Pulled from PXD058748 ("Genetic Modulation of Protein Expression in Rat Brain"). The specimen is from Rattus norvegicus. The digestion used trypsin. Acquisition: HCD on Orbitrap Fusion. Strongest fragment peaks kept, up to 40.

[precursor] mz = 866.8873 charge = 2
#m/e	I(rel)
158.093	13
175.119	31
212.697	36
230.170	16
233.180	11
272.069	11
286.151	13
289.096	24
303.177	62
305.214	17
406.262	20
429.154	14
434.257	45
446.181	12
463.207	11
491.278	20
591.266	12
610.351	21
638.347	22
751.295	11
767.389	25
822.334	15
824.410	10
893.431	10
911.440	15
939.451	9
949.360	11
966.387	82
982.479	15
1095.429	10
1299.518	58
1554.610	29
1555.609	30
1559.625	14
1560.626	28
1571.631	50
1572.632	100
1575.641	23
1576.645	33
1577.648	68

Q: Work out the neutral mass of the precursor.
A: Taking the proton mass 1.00728 off the m/z and then multiplying by 2 gives 1731.760 Da.

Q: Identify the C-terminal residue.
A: R, that is, arginine.

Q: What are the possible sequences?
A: (tmtpro)-EGFEGSAC(cam)QC(cam)QR
Match confidence: 99%

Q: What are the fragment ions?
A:
- 175.119: y1 +R
- 303.177: y2 +Q
- 463.207: y3 +C(cam)
- 591.266: y4 +Q
- 751.295: y5 +C(cam)
- 822.334: y6 +A
- 966.387: y8 +GS
- 1095.429: y9 +E
- 1299.518: y11 +GF
- 434.257: b1 +(tmtpro)-E
- 491.278: b2 +G
- 638.347: b3 +F
- 767.389: b4 +E
- 824.410: b5 +G
- 911.440: b6 +S
- 982.479: b7 +A
- 158.093: y1-NH3
- 286.151: y2-NH3
- 446.181: y3-NH3
- 949.360: y8-NH3
- 893.431: b6-H2O
- 406.262: a1
- 610.351: a3
- 289.096: int(C(cam)Q)
- 305.214: intact tag

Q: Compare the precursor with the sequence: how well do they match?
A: -1.7 ppm, based on a calculated m/z of 866.8887.